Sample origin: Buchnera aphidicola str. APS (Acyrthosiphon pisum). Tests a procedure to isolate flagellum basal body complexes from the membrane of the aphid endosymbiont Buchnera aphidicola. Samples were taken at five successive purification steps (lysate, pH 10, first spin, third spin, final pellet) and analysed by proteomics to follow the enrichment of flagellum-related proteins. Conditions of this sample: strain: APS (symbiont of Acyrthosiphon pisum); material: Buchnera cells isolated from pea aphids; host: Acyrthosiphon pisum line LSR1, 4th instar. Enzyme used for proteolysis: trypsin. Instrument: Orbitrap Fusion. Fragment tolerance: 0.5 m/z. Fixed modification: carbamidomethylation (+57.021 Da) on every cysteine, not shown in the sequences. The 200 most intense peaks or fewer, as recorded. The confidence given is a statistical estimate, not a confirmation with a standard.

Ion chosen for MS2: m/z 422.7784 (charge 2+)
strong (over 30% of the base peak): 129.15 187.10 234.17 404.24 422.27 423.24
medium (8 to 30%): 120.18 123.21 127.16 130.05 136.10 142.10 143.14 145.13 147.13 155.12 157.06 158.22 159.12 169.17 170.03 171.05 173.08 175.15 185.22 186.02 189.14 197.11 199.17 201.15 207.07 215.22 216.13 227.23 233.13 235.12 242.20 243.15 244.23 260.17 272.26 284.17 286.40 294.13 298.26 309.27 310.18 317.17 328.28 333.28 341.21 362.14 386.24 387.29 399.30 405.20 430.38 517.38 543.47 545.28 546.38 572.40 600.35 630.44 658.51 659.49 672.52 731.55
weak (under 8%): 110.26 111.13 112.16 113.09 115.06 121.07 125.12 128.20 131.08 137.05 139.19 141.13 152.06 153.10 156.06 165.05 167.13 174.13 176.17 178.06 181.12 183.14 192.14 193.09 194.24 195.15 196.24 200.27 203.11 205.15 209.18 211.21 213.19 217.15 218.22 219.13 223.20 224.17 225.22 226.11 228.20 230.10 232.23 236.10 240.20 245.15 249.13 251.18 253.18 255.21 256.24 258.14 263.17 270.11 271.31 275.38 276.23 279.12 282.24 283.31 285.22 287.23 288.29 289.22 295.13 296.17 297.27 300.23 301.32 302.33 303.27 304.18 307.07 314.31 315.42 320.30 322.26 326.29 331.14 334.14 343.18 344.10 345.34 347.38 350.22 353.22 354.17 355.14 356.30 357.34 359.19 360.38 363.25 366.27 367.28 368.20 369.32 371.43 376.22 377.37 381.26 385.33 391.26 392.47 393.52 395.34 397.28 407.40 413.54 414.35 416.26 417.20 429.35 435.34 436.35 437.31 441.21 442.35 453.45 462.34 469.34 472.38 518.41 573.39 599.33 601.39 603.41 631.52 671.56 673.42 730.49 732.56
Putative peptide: ITIIAVSK
Chance of being right: 99%
Could also be: none found
Mods: none | Formula: C39H73N9O11 | Calculated monoisotopic mass: 843.5430 Da | Share of listed intensity explained: 17% | Protein match: Pyridoxal phosphate homeostasis protein (BU549, P57614) | Measured neutral mass: 843.542 Da | Order not fixed by the main ion series: none
Fragment matches:
147.13,y(1)
234.17,y(2)
333.28,y(3)
404.24,y(4)
517.38,y(5)
630.44,y(6)
731.55,y(7)
215.22,b(2)
328.28,b(3)
129.15,y(1)-H2O
197.11,b(2)-H2O
310.18,b(3)-H2O
187.10,a(2)
300.23,a(3)
518.41,y(5) isotope
631.52,y(6) isotope